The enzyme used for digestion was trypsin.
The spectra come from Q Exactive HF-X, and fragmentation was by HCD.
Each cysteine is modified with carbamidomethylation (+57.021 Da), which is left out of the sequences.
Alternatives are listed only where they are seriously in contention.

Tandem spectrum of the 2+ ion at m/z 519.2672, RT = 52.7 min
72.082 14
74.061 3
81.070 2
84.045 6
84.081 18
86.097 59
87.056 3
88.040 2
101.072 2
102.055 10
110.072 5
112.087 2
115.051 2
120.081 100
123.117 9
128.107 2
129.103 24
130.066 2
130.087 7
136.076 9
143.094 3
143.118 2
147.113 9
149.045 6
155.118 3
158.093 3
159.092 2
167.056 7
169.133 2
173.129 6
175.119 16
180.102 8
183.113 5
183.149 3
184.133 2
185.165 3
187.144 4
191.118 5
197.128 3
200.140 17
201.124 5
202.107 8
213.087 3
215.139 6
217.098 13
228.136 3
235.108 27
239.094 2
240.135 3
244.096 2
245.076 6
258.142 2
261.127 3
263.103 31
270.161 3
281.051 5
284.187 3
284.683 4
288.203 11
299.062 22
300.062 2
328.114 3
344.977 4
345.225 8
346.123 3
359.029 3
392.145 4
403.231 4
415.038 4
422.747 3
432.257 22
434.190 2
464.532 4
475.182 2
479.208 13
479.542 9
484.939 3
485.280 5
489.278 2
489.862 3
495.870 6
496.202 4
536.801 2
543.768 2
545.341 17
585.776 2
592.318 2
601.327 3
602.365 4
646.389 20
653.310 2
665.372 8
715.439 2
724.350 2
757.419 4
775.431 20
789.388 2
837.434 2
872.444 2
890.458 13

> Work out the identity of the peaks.
74.061 (T immonium); 84.045 (E-18 immonium); 86.097 (L/I immonium); 88.040 (D immonium); 102.055 (E immonium); 112.087 (R-17 immonium); 120.081 (F immonium); 158.093 (y1-17); 173.129 (int LS-28); 175.119 (y1); 183.113 (int LS-18); 187.144 (int TL-28); 197.128 (int TL-18); 201.124 (int LS); 215.139 (int TL); 235.108 (a2); 245.076 (int DE); 263.103 (b2); 288.203 (y2); 328.114 (int DET-18); 345.225 (y3); 346.123 (int DET); 392.145 (b3); 432.257 (y4); 475.182 (b4-18); 545.341 (y5); 646.389 (y6); 757.419 (y7-18); 775.431 (y7); 872.444 (y8-18); 890.458 (y8)

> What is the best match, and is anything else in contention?
FDETLSGLR (confident, 99%)

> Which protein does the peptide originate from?
RHD3b, RHD3/Sey1 family GTPase involved in the ER-to-Golgi traffic (RHD3b, D7FSH8), residues 371 to 379.

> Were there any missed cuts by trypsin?
None present.

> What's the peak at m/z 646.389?
What appears at m/z 646.389 is y6, namely the last 6 residues (TLSGLR), charge 1+.